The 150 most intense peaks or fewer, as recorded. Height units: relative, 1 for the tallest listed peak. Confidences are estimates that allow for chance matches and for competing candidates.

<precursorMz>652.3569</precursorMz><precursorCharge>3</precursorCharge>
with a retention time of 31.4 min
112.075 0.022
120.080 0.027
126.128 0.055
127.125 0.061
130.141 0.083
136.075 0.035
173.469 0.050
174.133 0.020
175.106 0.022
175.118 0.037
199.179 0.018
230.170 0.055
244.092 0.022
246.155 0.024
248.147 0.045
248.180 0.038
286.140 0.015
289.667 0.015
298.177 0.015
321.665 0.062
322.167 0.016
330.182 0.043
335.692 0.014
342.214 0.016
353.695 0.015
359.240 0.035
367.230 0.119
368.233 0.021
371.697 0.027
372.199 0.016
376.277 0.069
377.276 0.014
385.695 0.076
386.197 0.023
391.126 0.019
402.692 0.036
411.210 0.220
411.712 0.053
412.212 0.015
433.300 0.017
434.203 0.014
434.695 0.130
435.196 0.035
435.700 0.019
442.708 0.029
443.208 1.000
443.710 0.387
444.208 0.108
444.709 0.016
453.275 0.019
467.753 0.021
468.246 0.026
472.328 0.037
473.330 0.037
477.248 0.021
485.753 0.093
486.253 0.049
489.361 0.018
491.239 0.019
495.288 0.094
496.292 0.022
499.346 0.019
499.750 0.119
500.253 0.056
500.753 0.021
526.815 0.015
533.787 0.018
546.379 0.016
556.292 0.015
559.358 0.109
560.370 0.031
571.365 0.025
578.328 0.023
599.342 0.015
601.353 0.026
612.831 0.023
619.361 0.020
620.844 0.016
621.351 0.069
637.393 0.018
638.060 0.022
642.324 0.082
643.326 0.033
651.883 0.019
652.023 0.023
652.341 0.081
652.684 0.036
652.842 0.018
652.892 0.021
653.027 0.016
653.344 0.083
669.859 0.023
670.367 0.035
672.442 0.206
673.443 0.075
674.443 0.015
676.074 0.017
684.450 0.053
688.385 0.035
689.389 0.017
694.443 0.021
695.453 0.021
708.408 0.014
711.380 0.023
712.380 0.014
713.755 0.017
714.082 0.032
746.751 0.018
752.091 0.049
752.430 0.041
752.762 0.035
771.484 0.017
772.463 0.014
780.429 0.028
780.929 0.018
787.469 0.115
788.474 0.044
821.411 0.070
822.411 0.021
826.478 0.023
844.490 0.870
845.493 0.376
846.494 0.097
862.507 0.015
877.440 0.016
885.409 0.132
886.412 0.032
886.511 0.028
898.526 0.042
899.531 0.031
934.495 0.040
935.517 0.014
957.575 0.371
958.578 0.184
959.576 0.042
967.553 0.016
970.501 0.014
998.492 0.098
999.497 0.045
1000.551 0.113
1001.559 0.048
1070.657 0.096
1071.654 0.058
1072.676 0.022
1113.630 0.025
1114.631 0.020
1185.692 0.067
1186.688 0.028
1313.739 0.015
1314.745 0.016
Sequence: (+229.16)-HQM(+15.99)QDLIGDLSLLAR, probability 99%
Modifications: a TMT 6/10/11-plex tag on the N-terminus and oxidation on M3
Formula: C81[13C]4H144N23[15N]O26S
Calculated monoisotopic mass: 1954.0509 Da
Precursor mass error: -1.0 ppm
Intensity explained: 70%
Bond coverage: 14 of 14
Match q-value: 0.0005
Protein match: UDP-3-O-acyl-N-acetylglucosamine deacetylase (CHLRE_16g653350v5, A0A2K3CSZ9)
Protein positions: 471-485
Species: Chlamydomonas reinhardtii
Observed mass: 1954.049 Da
Stretches of unproven order: none
Fragment matches: reporter ion 126.128; reporter ion 127.125; reporter ion 130.141; y1 175.118; whole tag 230.170; int QD 244.092; y2 246.155; b2²⁺ 248.147; int IGD 286.140; b3²⁺ 321.665; b3²⁺ isotope 322.167; y3-NH3 342.214; y3 359.240; b1 367.230; b1 isotope 368.233; b4²⁺ 385.695; b4²⁺ isotope 386.197; int M(+15.99)QD 391.126; b5-H2O²⁺ 434.203; b5-NH3²⁺ 434.695; b5-NH3²⁺ isotope 435.196; b5-NH3²⁺ 2nd isotope 435.700; b5²⁺ 443.208; b5²⁺ isotope 443.710; b5²⁺ 2nd isotope 444.208; b5²⁺ 3rd isotope 444.709; y4 472.328; b6-NH3²⁺ 491.239; b2 495.288; b2 isotope 496.292; b6²⁺ 499.750; b6²⁺ isotope 500.253; b6²⁺ 2nd isotope 500.753; b7²⁺ 556.292; y5 559.358; b3-CH4SO 578.328; b3 642.324; b3 isotope 643.326; y6 672.442; y6 isotope 673.443; y6 2nd isotope 674.443; y7 787.469; y7 isotope 788.474; b5-CH4SO 821.411; b5-CH4SO isotope 822.411; y8-H2O 826.478; y8 844.490; y8 isotope 845.493; y8 2nd isotope 846.494; b5 885.409; b5 isotope 886.412; b6-CH4SO 934.495; y9 957.575; y9 isotope 958.578; y9 2nd isotope 959.576; a6 970.501; b6 998.492; b6 isotope 999.497; y10 1070.657; y10 isotope 1071.654; y11 1185.692; y11 isotope 1186.688; y12 1313.739; y12 isotope 1314.745

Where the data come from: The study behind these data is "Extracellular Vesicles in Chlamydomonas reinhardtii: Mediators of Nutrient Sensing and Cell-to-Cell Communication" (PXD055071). The analysed material came from Chlamydomonas reinhardtii. The sample: material: extracellular vesicles from culture medium. Digested with trypsin. Data were collected with HCD fragmentation on Orbitrap Fusion.